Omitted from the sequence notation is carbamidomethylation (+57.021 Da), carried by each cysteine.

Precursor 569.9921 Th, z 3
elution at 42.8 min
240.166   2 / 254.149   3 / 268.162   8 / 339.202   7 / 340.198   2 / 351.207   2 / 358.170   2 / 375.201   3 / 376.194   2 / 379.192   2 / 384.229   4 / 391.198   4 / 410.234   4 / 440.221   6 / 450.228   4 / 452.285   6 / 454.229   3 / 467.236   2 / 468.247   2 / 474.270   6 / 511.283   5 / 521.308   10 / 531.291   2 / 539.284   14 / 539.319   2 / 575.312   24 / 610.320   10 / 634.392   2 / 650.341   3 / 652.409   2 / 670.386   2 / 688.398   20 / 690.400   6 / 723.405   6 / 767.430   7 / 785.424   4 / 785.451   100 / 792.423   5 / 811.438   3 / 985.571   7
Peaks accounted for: {"375.201": "y3", "474.270": "y4", "575.312": "y5", "688.398": "y6", "785.451": "y7", "985.571": "y9", "440.221": "b5", "539.284": "b6", "610.320": "b7", "723.405": "b8", "358.170": "y3-NH3", "670.386": "y6-H2O", "767.430": "y7-H2O", "384.229": "y7-H2O^2", "792.423": "b9-H2O", "339.202": "int. PAVA", "452.285": "int. PAVAL", "539.319": "int. PAVALS"}
Candidate: AAEPAVALSIPLTVEAR (0.99)
Chemical formula: C76H130N20O24; Calculated mass: 1706.9567 Da; Precursor mass error: -1.3 ppm; Share of listed intensity explained: 75%; Protein match: DNA polymerase I (polA, A0A0H3CCK5); Protein positions: 938-954; Neutral mass: 1706.954 Da

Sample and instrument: Organism(s): Caulobacter vibrioides NA1000. Sample conditions: strain: NA1000; material: whole cells. Proteolysis was carried out with trypsin. Spectrometer: timsTOF Pro.